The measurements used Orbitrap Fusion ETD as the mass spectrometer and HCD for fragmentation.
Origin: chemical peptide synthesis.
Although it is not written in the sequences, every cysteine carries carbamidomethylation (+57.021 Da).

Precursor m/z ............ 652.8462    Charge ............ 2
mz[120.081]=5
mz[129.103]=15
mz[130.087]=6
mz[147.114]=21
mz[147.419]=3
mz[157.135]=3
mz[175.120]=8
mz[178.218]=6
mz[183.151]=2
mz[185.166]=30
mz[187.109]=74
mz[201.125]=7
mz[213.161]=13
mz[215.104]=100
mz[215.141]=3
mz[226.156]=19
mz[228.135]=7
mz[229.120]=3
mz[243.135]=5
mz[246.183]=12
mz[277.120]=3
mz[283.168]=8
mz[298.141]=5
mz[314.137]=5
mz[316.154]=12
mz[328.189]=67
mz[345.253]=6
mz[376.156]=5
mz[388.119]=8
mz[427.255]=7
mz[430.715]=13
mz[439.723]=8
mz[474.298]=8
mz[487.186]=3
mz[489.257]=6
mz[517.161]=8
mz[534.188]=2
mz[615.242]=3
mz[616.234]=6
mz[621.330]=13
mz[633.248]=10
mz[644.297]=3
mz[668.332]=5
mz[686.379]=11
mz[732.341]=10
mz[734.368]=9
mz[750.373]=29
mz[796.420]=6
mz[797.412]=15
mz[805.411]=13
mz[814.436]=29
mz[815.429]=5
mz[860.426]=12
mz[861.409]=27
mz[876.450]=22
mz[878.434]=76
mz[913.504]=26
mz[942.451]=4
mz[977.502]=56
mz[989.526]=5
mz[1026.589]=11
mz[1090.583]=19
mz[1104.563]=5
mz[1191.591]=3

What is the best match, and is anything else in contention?
DVLVQEM[+15.9949]EVVK [0.99]

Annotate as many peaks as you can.
- 129.103: y1-H2O
- 130.087: y1-NH3
- 147.114: y1
- 185.166: internal-VL-CO
- 187.109: a2
- 201.125: internal-EV-CO
- 213.161: internal-VL
- 215.104: b2
- 228.135: internal-VQ
- 229.120: internal-EV
- 246.183: y2
- 328.189: b3
- 345.253: y3
- 376.156: internal-M[+15.9949]EV
- 427.255: b4
- 430.715: y7-H2O++
- 439.723: y7++
- 474.298: y4
- 489.257: y8++
- 534.188: internal-QEM[+15.9949]E
- 621.330: y5
- 686.379: y6-CH4SO
- 750.373: y6
- 814.436: y7-CH4SO
- 815.429: y7-CH4SO iso1
- 860.426: y7-H2O
- 861.409: y7-NH3
- 878.434: y7
- 913.504: y8-CH4SO
- 977.502: y8
- 1026.589: y9-CH4SO
- 1090.583: y9